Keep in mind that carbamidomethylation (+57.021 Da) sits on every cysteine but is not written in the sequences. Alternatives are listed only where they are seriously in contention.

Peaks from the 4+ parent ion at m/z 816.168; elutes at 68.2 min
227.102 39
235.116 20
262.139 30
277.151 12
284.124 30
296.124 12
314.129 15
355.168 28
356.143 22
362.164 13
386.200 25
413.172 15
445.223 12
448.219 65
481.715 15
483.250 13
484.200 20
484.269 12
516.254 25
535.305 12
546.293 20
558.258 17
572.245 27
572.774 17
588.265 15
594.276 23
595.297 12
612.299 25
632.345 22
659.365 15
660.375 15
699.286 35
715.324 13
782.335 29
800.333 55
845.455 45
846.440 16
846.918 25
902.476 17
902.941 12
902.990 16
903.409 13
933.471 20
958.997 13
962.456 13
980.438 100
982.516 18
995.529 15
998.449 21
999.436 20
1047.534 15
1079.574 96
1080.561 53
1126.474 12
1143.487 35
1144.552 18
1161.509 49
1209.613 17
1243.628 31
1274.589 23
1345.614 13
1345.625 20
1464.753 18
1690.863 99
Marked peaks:
| m/z | ion |
|---|---|
| 262.139 | y2 |
| 448.219 | y3 |
| 660.375 | y5 |
| 845.455 | y7 |
| 982.516 | y8 |
| 1079.574 | y9 |
| 1464.753 | y13 |
| 1690.863 | y15 |
| 902.476 | y16 2+ |
| 958.997 | y17 2+ |
| 314.129 | b3 |
| 699.286 | b7 |
| 800.333 | b8 |
| 998.449 | b10 |
| 1161.509 | b11 |
| 1274.589 | b12 |
| 1345.625 | b13 |
| 386.200 | y6-NH3 2+ |
| 483.250 | y8-NH3 2+ |
| 296.124 | b3-H2O |
| 782.335 | b8-H2O |
| 980.438 | b10-H2O |
| 1143.487 | b11-H2O |
| 227.102 | int. PE |
| 284.124 | int. PEG |
| 356.143 | int. PEE |
| 484.200 | int. PEEGA |
| 546.293 | int. PTYLA |
| 612.299 | int. PEGAKE |
Peptide matches:
  SPEEGAQTPTYLALLPEGAKEPHGQLVWDK, 98%
Mods: none | Explained intensity: 61% | Bond coverage: 16 of 29

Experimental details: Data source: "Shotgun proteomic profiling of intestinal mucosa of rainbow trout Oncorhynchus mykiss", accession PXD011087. Taxonomy: Oncorhynchus mykiss. Sample details: material: posterior intestinal mucosa; treatment: Yersinia ruckeri biotype 1 (CSF007-82) bath exposure; time: 3 days post exposure; extract: FASP tryptic digest. Digestion protease: trypsin. Measurements were performed with TripleTOF 5600 as the instrument.